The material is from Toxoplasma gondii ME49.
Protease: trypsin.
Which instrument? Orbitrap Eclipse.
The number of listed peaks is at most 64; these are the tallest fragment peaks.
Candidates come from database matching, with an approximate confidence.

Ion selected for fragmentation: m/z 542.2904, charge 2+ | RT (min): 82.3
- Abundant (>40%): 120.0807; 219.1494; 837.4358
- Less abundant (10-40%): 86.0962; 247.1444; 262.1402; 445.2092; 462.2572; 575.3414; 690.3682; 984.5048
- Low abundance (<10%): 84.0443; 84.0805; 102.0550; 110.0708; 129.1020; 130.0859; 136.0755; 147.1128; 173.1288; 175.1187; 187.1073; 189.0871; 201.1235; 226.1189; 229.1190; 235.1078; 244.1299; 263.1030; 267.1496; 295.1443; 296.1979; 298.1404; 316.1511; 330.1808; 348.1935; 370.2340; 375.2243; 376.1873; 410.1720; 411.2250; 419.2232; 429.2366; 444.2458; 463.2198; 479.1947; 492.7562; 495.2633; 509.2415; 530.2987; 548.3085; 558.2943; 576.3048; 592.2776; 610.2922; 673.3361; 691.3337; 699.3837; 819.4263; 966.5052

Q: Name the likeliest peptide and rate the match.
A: VFFDISIDK, probability 0.99

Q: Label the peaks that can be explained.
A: 147.1128 is y1, 262.1402 is y2, 375.2243 is y3, 462.2572 is y4, 575.3414 is y5, 690.3682 is y6, 837.4358 is y7, 419.2232 is y7++, 984.5048 is y8, 492.7562 is y8++, 247.1444 is b2, 509.2415 is b4, 129.1020 is y1-H2O, 130.0859 is y1-NH3, 244.1299 is y2-H2O, 444.2458 is y4-H2O, 673.3361 is y6-NH3, 819.4263 is y7-H2O, 219.1494 is a2, 173.1288 is int IS-CO, 201.1235 is int IS, 229.1190 is int DI, 235.1078 is int FD-CO, 263.1030 is int FD, 267.1496 is int FF-CO, 295.1443 is int FF, 298.1404 is int DIS-H2O, 316.1511 is int DIS, 376.1873 is int FDI, 410.1720 is int FFD, 429.2366 is int DISI, 463.2198 is int FDIS, 84.0805 is immonium K-NH3, 86.0962 is immonium L/I, 120.0807 is immonium F

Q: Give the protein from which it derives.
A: peptidylprolyl isomerase (TGME49_205700, S8F5I7), residues 182 to 190.

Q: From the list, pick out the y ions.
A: y1, y2, y3, y4, y5, y6, y7 and y8.

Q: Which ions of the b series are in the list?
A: b2 and b4.

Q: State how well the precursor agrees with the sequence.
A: Theoretical m/z 542.2897; mass error +1.3 ppm.